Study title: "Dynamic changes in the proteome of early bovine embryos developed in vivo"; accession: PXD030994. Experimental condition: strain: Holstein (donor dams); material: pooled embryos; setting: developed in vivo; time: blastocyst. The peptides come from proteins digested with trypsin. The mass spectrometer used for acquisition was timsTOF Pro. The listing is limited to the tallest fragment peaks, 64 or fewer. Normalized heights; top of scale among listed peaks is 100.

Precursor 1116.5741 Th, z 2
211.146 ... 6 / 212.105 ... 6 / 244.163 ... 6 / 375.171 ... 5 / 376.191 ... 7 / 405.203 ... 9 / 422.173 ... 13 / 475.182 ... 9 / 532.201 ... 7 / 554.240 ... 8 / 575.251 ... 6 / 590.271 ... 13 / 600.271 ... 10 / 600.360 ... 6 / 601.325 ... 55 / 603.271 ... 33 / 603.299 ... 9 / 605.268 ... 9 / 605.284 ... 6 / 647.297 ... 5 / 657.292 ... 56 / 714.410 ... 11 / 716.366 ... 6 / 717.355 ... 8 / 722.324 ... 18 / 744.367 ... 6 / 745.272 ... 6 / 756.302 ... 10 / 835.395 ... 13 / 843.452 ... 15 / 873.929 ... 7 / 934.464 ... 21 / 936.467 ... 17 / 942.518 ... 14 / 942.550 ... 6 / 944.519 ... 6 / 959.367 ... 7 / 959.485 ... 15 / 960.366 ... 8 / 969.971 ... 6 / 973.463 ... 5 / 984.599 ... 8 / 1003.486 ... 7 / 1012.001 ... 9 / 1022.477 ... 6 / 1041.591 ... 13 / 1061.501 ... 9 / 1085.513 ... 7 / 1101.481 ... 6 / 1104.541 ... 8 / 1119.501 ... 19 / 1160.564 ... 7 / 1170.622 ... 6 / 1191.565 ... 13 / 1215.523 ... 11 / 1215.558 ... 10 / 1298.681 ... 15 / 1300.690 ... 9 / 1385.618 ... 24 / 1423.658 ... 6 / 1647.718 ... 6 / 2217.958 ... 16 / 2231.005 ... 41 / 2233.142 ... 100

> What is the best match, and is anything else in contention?
VM[Oxidation]QEAFLVQEVVELPVTER
Confidence: near certain

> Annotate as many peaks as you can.
375.171 -> b3, 405.203 -> y3, 575.251 -> b5, 601.325 -> y5, 714.410 -> y6, 722.324 -> b6, 835.395 -> b7, 843.452 -> y7, 934.464 -> b8, 942.518 -> y8, 1041.591 -> y9, 1170.622 -> y10, 1191.565 -> b10, 1298.681 -> y11

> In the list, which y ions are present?
y3, y5, y6, y7, y8, y9, y10 and y11.

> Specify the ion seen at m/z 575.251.
The peak at m/z 575.251 belongs to b5, i.e. the first 5 residues (VMQEA), charge 1+.

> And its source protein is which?
TBC1 domain family member 10A (TBC1D10A, F1MB46), residues 375 to 393.

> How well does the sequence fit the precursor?
Since the calculated m/z is 1116.5827, the error works out to -7.7 ppm.